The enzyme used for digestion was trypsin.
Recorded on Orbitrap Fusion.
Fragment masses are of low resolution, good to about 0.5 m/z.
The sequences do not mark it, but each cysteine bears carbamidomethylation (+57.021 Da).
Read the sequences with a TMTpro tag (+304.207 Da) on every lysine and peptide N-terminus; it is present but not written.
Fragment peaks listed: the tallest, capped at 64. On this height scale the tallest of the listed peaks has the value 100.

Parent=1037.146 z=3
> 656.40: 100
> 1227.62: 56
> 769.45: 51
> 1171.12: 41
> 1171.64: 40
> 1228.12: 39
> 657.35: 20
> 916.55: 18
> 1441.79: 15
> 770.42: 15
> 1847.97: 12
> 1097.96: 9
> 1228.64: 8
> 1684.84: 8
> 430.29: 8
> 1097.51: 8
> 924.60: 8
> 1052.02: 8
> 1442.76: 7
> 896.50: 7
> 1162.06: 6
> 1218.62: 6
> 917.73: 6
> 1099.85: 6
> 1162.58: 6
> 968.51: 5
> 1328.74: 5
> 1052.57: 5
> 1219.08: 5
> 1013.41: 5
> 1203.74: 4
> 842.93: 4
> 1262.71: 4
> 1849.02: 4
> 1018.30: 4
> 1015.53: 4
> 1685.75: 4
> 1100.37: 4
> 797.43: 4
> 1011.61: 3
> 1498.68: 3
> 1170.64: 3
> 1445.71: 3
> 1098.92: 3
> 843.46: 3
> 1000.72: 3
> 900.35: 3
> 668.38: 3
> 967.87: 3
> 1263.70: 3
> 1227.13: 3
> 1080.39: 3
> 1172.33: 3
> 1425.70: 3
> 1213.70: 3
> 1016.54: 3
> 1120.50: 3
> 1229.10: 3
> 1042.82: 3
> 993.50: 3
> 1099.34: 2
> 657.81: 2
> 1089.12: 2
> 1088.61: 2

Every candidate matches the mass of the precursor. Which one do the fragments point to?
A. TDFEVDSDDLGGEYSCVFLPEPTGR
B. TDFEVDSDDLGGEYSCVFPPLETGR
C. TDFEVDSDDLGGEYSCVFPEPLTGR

A

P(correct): 0.99
Annotation: y4 (430.29), y6 (656.40), y6+i (657.35), b3 (668.38), y7 (769.45), y7+i (770.42), b4 (797.43), b13(2+) (842.93), b5 (896.50), y8 (916.55), y8+i (917.73), b14(2+) (924.60), b6-H2O (993.50), b6 (1011.61), y9 (1015.53), y9+i (1016.54), b17-H2O(2+) (1088.61), b17(2+) (1097.96), b18-H2O(2+) (1162.06), b18(2+) (1171.12), b8 (1213.70), b19-H2O(2+) (1218.62), b19(2+) (1227.62), y11 (1262.71), y11+i (1263.70), b9 (1328.74), y12 (1425.70), b10 (1441.79), b10+i (1442.76), b11 (1498.68), b13 (1684.84), b13+i (1685.75), b14 (1847.97), b14+i (1849.02)